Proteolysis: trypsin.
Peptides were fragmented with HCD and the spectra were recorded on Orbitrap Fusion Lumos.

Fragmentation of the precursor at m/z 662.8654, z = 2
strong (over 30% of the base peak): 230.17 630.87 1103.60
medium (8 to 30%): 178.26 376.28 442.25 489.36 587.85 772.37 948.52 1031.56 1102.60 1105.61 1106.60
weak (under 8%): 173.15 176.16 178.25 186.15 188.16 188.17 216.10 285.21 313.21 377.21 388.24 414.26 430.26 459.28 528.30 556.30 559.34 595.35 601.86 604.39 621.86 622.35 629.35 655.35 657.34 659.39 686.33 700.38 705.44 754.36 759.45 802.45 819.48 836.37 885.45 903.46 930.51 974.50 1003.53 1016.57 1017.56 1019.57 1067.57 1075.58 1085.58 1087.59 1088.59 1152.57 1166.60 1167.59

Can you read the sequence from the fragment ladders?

The precursor, m/z 662.8654 with charge state 2+, has neutral mass 1323.716 Da.

y-ion series, C-terminus onward, starting at 19.018 (water plus a proton):
y1 376.28: +357.26 = K(+229.16)
y2 489.36: +113.08 = L/I
y3 604.39: +115.03 = D
y4 705.44: +101.05 = T
y5 819.48: +114.04 = N
y6 948.52: +129.04 = E
Last y ion to MH+: 376.20 = M(+15.99) with the terminal +229.16

b series | from N-terminus | start H+ (1.007):
b1 377.21: +376.20 = M(+15.99) with the terminal +229.16
b 836.37: +459.16 = a stretch of undetermined residues
Final b -> MH+ less water: 470.34 = a gap that could be K(+229.16) + L/I

The matching peptide is (tmt)-M(ox)ENTDLK(tmt); 1323.711 Da is its calculated mass. The mass differences alone cannot distinguish L from I.

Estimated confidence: very strong
Ion assignments: 230.17 (whole tag); 376.28 (y1+); 377.21 (b1+); 442.25 (b2-CH4SO+); 489.36 (y2+); 556.30 (b3-CH4SO+); 604.39 (y3+); 630.87 (parent-CH4SO++); 657.34 (b4-CH4SO+); 705.44 (y4+); 772.37 (b5-CH4SO+); 802.45 (y5-NH3+); 819.48 (y5+); 836.37 (b5+); 885.45 (b6-CH4SO+); 930.51 (y6-H2O+); 948.52 (y6+)